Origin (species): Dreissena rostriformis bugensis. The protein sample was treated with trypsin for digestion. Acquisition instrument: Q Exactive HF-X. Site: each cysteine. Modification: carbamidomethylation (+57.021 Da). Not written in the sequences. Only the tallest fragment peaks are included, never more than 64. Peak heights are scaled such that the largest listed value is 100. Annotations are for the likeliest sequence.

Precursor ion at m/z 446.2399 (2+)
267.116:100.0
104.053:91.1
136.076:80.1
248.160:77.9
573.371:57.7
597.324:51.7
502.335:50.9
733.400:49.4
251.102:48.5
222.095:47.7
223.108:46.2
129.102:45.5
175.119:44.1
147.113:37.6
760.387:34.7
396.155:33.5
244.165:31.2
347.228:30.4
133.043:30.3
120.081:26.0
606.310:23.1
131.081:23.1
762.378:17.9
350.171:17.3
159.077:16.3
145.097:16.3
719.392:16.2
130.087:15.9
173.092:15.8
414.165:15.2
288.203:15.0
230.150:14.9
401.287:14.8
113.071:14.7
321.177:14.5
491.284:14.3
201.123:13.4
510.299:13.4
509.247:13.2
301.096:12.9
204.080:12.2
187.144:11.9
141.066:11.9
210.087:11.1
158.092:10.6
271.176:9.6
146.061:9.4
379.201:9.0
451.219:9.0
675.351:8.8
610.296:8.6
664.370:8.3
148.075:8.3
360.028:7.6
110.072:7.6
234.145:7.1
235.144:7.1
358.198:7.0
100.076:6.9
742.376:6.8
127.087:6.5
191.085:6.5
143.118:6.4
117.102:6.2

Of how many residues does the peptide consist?
8 residues long.

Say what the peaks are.
  175.12 y(1)+ +R
  288.20 y(2)+ +L
  401.29 y(3)+ +L
  502.34 y(4)+ +T
  573.37 y(5)+ +A
  733.40 y(6)+ +C
  159.08 b(2)+ +GT
  158.09 y(1)-NH3+
  271.18 y(2)-NH3+
  358.20 y(6)-H2O++
  141.07 b(2)-H2O+
  301.10 b(3)-H2O+
  131.08 a(2)+
  133.04 immonium C(cam)

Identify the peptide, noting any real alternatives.
GTCATLLR
Match confidence: firm
Other contenders: none

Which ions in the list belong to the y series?
y1, y2, y3, y4, y5 and y6.

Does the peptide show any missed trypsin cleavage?
None.

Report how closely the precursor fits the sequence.
Theory gives m/z 446.2395; the error is then +1.0 ppm.

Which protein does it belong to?
Mitochondrial carnitine/acylcarnitine carrier protein (DPMN_120426, A0A9D4JS36, Dreissena polymorpha), residues 168 to 175.